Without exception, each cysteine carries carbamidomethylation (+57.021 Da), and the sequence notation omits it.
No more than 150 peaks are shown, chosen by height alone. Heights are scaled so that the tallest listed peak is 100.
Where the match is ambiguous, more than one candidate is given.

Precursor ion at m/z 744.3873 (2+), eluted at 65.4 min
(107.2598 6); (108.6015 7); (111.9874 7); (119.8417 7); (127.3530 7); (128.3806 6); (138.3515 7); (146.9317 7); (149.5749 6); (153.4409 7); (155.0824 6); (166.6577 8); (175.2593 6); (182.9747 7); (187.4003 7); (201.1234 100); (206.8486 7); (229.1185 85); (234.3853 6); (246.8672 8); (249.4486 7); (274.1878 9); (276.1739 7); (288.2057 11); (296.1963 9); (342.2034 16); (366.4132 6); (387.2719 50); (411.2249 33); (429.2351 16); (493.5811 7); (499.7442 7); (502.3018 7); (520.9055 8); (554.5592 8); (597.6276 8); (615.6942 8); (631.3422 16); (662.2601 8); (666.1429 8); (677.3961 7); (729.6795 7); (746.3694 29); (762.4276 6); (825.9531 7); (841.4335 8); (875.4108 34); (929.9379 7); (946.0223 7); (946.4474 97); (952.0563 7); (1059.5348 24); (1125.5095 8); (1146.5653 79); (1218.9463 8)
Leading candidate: DIISIAEDEDLRV
ID confidence: 99%
PTMs: none
Theoretical neutral mass: 1486.7515 Da
Mass error: +5.7 ppm
Share of listed intensity explained: 67%
Protein match: X-ray repair cross-complementing protein 6 (XRCC6, P12956)
Taxon: Homo sapiens
Neutral mass: 1486.760 Da
Order not fixed by the main ion series: D1-I2, R12-V13
Annotation: a(2) at 201.1234, y(8) at 946.4474, b(2) at 229.1185, y(10) at 1146.5653, y(3) at 387.2719, y(7) at 875.4108, b(4)-H2O at 411.2249, y(6) at 746.3694, y(9) at 1059.5348, y(5) at 631.3422, b(4) at 429.2351, b(3) at 342.2034, y(2) at 274.1878, y(4) at 502.3018

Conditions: Taxonomy: Homo sapiens. Recorded for this sample: clinical group: histologically normal; time: adult; material: kidney; extract: basic reversed-phase peptide fractionation; method: basic reversed-phase fractionation, LTQ Orbitrap Velos; fraction: 20. Peptides were fragmented with HCD.